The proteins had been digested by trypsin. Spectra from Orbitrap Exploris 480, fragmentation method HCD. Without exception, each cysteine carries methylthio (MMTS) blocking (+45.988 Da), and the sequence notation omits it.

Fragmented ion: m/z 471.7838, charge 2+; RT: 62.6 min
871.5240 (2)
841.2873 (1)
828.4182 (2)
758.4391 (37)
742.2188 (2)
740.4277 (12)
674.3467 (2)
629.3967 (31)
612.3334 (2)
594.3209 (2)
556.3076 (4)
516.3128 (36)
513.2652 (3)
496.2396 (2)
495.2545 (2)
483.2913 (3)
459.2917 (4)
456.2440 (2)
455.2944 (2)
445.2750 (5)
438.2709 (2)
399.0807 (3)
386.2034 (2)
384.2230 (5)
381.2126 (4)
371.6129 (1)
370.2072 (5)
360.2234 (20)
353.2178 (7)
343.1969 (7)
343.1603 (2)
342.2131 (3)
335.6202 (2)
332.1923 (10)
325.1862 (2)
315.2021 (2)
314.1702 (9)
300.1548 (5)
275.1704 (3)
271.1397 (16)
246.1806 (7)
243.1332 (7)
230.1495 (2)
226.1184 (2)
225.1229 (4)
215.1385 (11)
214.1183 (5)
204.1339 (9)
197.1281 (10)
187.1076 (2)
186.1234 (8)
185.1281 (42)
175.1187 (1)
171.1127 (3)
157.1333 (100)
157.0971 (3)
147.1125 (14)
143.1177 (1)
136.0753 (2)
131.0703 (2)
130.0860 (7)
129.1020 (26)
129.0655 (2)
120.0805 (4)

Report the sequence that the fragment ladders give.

The 2+ precursor ion, m/z 471.7838, has neutral mass 941.553 Da.

Take water plus a proton (19.018) as the start and read the y series from the C-terminus:
y1 147.1125: +128.0947 = K
y2 246.1806: +99.0681 = V
y3 360.2234: +114.0428 = N
y4 459.2917: +99.0683 = V
y5 516.3128: +57.0211 = G
y6 629.3967: +113.0839 = L/I
y7 758.4391: +129.0424 = E
y8 871.5240: +113.0849 = L/I
Step from the last y ion to MH+: 71.04 = A

b ions in order from the N-terminus, measured from a proton (1.007):
b2 185.1281: +184.1208 = a gap consistent with A + L/I
b3 314.1702: +129.0421 = E

The assignment is ALELGVNVK, and calculation gives its mass as 941.555 Da. The mass differences alone cannot distinguish L from I.

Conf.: near certain
Assigned peaks: 129.10 is y1-H2O | 130.09 is y1-NH3 | 143.12 is internal-LG-CO | 147.11 is y1 | 157.10 is internal-GV | 157.13 is a2 | 171.11 is internal-LG | 185.13 is b2 | 186.12 is internal-VN-CO | 214.12 is internal-VN | 215.14 is internal-LE-CO | 225.12 is internal-LE-H2O | 230.15 is y4++ | 243.13 is internal-LE | 246.18 is y2 | 271.14 is internal-GVN | 300.15 is internal-ELG | 314.17 is b3 | 315.20 is y6++ | 342.21 is y3-H2O | 343.20 is y3-NH3 | 360.22 is y3 | 370.21 is internal-GVNV | 384.22 is internal-LGVN | 459.29 is y4 | 516.31 is y5 | 629.40 is y6 | 740.43 is y7-H2O | 758.44 is y7 | 871.52 is y8